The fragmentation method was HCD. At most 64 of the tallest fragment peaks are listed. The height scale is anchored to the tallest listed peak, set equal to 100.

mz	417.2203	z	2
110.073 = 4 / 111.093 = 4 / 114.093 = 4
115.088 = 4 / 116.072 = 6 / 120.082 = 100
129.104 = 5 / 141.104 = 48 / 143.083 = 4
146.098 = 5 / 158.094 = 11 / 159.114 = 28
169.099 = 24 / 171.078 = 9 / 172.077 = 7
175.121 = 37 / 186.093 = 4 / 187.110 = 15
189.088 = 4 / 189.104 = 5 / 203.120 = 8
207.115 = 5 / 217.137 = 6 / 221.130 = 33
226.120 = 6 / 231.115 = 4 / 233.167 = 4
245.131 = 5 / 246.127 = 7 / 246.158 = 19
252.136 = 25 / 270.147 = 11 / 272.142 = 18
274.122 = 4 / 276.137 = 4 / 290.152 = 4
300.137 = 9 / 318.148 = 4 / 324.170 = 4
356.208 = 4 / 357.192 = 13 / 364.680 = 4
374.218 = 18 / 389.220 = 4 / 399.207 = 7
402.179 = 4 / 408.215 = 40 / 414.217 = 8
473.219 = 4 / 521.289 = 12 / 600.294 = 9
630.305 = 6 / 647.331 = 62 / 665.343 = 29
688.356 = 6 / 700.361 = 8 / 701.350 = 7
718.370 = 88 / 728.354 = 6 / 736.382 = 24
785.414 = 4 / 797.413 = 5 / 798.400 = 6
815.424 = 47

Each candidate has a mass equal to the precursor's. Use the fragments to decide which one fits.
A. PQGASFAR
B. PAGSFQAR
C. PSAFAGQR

Candidate B: PAGSFQAR. Matched b and y ions stand at 4 for A, 8 for B and 2 for C.

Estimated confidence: secure
Peak labels: 175.121 y1, 246.158 y2, 374.218 y3, 521.289 y4, 665.343 y6, 736.382 y7, 169.099 b2, 226.120 b3, 158.094 y1-NH3, 356.208 y3-H2O, 357.192 y3-NH3, 647.331 y6-H2O, 324.170 y6-H2O^2, 718.370 y7-H2O, 141.104 a2, 408.215 precursor-H2O^2, 276.137 internal FQ, 120.082 imm. F